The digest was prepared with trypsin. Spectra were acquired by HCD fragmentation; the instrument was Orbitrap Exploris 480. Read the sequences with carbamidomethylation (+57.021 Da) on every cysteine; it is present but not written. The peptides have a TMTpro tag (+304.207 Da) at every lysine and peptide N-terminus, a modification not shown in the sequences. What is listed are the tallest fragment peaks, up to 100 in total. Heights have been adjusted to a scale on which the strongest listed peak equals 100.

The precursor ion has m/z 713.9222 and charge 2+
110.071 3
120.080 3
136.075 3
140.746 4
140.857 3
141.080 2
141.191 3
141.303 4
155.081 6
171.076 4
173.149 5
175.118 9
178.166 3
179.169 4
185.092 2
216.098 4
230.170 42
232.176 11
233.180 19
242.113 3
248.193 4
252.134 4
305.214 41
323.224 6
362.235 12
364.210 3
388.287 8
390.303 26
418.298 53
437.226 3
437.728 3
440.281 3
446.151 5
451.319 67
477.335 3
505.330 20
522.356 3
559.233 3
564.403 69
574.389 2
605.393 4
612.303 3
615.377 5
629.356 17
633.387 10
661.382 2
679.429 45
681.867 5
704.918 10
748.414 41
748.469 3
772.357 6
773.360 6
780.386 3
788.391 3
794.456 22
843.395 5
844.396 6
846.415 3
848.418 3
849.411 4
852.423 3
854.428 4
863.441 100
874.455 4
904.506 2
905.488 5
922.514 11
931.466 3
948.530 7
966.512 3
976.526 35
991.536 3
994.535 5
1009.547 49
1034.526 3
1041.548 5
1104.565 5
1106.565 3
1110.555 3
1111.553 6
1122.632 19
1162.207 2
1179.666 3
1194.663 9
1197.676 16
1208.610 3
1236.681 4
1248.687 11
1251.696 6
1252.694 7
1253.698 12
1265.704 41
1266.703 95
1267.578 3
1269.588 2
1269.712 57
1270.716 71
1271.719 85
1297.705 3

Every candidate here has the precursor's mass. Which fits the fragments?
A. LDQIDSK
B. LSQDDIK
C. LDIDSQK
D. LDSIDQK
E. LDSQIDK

B fits best. Matched b and y ions per candidate: 5 for A, 12 for B, 4 for C, 4 for D and 6 for E.

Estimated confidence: 99%
Interpreted peaks: 216.098 (internal SQ) | 305.214 (tag ion) | 390.303 (a1) | 418.298 (b1) | 446.151 (internal SQDD) | 451.319 (y1) | 477.335 (a2) | 505.330 (b2) | 564.403 (y2) | 605.393 (a3) | 615.377 (b3-H2O) | 633.387 (b3) | 679.429 (y3) | 704.918 (precursor-H2O^2) | 748.414 (b4) | 794.456 (y4) | 846.415 (b5-NH3) | 863.441 (b5) | 904.506 (y5-H2O) | 905.488 (y5-NH3) | 922.514 (y5) | 948.530 (a6) | 976.526 (b6) | 991.536 (y6-H2O) | 1009.547 (y6)